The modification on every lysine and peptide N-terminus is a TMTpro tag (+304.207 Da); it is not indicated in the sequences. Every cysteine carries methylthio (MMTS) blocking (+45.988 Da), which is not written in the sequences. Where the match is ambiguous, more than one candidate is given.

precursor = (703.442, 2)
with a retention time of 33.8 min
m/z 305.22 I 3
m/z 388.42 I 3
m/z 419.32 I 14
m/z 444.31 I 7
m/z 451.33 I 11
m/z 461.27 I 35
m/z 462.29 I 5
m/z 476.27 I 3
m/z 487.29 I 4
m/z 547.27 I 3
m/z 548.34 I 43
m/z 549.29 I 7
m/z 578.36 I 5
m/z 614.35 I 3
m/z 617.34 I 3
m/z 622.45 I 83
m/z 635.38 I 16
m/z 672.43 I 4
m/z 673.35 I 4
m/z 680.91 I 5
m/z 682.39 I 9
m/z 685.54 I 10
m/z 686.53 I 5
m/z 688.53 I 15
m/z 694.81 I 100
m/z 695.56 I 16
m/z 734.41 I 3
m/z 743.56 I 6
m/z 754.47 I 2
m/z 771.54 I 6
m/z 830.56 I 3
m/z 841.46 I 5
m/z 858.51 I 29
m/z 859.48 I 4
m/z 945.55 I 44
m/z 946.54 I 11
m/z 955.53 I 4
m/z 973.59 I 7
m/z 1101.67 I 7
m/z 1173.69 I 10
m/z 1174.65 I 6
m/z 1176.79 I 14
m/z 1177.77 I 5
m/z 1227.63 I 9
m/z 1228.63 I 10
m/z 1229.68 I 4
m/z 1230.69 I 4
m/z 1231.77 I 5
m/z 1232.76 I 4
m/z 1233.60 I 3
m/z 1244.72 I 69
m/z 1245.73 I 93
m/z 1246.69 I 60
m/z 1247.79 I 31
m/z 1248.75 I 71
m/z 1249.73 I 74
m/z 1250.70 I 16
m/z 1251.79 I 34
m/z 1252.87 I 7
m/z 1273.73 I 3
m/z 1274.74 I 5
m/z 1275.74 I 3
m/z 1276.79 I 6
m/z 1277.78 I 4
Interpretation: RPNVSPK (98%)
Modifications: only the fixed ones
Calculated mass: 1404.8698 Da
Explained intensity: 31%
Source protein: Cell growth-regulating nucleolar protein (LYAR, Q9NX58)
Location: 87-93
Organism: Homo sapiens
Neutral mass: 1404.869 Da
Peaks accounted for: [(451.33, "y1+"), (548.34, "y2+"), (635.38, "y3+"), (734.41, "y4+"), (945.55, "y6+"), (461.27, "b1+"), (672.43, "b3+"), (771.54, "b4+"), (858.51, "b5+"), (955.53, "b6+"), (617.34, "y3-H2O+"), (754.47, "b4-NH3+"), (841.46, "b5-NH3+"), (743.56, "a4+"), (694.81, "precursor-H2O++"), (462.29, "b1+ M+1"), (549.29, "y2+ M+1"), (859.48, "b5+ M+1"), (946.54, "y6+ M+1")]

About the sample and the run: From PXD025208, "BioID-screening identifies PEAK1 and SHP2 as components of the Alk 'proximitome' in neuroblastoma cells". The specimen is from Homo sapiens. Experimental condition: strain: neuroblastoma cell line expressing inducible ALK-BirA*; material: cells; extract: streptavidin pull-down of biotinylated proteins. Cleavage enzyme: trypsin. Mass spectrometer Orbitrap Fusion Lumos, fragmentation CID. Low-resolution MS/MS; allow 0.5 m/z on fragment masses.